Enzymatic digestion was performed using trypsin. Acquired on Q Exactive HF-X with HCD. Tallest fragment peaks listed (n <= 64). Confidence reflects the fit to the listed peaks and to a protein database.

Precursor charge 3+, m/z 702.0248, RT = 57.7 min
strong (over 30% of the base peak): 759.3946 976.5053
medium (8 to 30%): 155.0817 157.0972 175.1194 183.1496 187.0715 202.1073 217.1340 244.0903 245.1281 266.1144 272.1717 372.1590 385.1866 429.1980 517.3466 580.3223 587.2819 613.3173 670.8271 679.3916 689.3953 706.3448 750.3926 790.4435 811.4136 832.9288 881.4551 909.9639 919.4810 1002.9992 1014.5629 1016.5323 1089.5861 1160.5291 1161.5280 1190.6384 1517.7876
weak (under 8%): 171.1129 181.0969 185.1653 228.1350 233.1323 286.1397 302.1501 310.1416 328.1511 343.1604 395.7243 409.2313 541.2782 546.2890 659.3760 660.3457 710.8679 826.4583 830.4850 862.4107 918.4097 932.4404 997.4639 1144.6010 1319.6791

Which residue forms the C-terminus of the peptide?
It is lysine (K).

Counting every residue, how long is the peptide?
20 residues long.

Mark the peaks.
mz,ion
517.3466,y4
689.3953,y6 +GD
790.4435,y7 +T
395.7243,y7++
919.4810,y8 +E
976.5053,y9 +G
1089.5861,y10 +L
1190.6384,y11 +T
1319.6791,y12 +E
660.3457,y12++
710.8679,y13++ +T
1517.7876,y14 +P
759.3946,y14++
832.9288,y15++ +F
881.4551,y16++ +P
909.9639,y17++ +G
1002.9992,y19++ +GE
157.0972,b2 +VG
286.1397,b3 +E
343.1604,b4 +G
587.2819,b6 +PF
750.3926,y14-H2O++
997.4639,b10-H2O
155.0817,int. GP
171.1129,int. LG
187.0715,int. GE
217.1340,int. PF-CO
245.1281,int. PF
302.1501,int. GPF
310.1416,int. PTE-H2O
328.1511,int. PTE
429.1980,int. PTET

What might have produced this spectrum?
VGEGPFPTETLGETGDTLRK (prob. 0.99)

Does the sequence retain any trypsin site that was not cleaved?
After R19; 1 in total.

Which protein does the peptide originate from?
Adenylosuccinate synthetase (Esi_0308_0007, D7FWL0), residues 328 to 347.

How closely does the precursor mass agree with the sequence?
The calculated m/z comes out at 702.0234, for an error of +2.0 ppm.

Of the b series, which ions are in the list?
b2, b3, b4 and b6.